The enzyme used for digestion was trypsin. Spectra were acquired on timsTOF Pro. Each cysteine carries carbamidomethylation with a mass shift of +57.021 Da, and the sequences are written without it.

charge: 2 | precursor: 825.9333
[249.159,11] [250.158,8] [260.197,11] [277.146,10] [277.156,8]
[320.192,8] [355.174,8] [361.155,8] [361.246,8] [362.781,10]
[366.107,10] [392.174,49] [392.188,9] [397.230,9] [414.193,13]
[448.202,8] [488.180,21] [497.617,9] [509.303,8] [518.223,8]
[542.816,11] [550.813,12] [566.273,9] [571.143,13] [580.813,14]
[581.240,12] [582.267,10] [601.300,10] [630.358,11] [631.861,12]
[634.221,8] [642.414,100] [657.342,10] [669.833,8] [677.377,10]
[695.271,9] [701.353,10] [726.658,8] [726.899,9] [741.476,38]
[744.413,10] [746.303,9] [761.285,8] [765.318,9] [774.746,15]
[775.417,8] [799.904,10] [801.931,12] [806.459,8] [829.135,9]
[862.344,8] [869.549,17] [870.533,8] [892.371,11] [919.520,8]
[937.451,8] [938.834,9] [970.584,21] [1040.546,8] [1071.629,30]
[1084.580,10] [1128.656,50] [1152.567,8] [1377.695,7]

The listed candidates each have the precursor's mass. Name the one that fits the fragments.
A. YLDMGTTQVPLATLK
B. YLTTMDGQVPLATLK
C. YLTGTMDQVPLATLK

Answer: A
The matched b and y ions number 12 for A, 7 for B and 7 for C.

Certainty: 0.99
Peak identities: 249.159 = a2 | 260.197 = y2 | 277.156 = b2 | 361.246 = y3 | 392.188 = b3 | 630.358 = y12^2+ | 642.414 = y6 | 741.476 = y7 | 744.413 = y14^2+ | 869.549 = y8 | 892.371 = b8-H2O | 970.584 = y9 | 1071.629 = y10 | 1128.656 = y11